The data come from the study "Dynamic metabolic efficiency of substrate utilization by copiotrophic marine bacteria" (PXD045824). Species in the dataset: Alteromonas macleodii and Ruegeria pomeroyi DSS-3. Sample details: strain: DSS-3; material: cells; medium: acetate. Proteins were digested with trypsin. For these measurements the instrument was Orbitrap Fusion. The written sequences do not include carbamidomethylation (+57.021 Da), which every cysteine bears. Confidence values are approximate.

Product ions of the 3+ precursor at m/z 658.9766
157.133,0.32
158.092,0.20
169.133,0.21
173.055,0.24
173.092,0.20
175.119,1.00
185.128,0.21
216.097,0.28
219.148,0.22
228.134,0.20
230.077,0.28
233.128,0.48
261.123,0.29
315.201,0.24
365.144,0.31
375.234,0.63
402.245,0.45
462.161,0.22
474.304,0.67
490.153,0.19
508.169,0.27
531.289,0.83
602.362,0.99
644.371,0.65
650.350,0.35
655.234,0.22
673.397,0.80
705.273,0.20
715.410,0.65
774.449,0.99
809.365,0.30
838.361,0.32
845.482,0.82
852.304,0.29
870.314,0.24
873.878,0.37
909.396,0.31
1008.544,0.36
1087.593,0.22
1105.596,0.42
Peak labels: 175.119 is y1+ +R, 375.234 is y3+ +SL, 474.304 is y4+ +V, 602.362 is y5+ +Q, 673.397 is y6+ +A, 774.449 is y7+ +T, 845.482 is y8+ +A, 1008.544 is y9+ +Y, 1105.596 is y10+ +P, 173.055 is b2+ +N[+0.9840]G, 230.077 is b3+ +G, 508.169 is b5+ +YD, 655.234 is b6+ +F, 158.092 is y1-NH3+, 1087.593 is y10-H2O+, 490.153 is b5-H2O+, 173.092 is internal AT, 216.097 is internal QS, 228.134 is internal QV, 233.128 is internal PY-CO, 261.123 is internal PY
Interpretation: N[+0.9840]GGYDFQSPYATAQVSLR
Match confidence: 0.95
PTMs: deamidation on N1 | Calculated mass: 1973.9119 Da | Share of listed intensity explained: 59% | Species: Ruegeria pomeroyi